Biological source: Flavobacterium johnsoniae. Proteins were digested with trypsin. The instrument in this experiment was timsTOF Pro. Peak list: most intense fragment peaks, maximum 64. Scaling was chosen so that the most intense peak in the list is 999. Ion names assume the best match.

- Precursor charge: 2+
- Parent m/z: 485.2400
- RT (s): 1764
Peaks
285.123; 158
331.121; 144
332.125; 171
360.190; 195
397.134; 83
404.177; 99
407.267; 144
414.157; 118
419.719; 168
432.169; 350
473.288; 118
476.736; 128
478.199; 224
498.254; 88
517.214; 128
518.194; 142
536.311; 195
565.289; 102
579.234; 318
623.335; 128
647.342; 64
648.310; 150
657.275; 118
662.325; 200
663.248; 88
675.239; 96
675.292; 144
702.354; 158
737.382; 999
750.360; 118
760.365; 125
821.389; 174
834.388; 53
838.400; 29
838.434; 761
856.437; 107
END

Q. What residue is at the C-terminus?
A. Lysine (K).

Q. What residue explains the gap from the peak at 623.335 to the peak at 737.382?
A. Delta = 114.047; match: asparagine (N) (residue mass 114.043).

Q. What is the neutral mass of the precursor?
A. M = (m/z − 1.00728) × 2 = 968.465 Da.

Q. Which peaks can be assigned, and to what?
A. 407.267 -> y_3 | 536.311 -> y_4 | 623.335 -> y_5 | 737.382 -> y_6 | 838.434 -> y_7 | 419.719 -> y_7++ | 360.190 -> y_6-H2O++ | 821.389 -> y_7-NH3

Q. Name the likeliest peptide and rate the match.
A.
* MTNSEFLK (confidence 99%)

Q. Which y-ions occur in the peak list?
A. y3, y4, y5, y6 and y7.

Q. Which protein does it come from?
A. tRNA (guanine-N(7)-)-methyltransferase (trmB, A0A1M5GXB0), residues 138 to 145.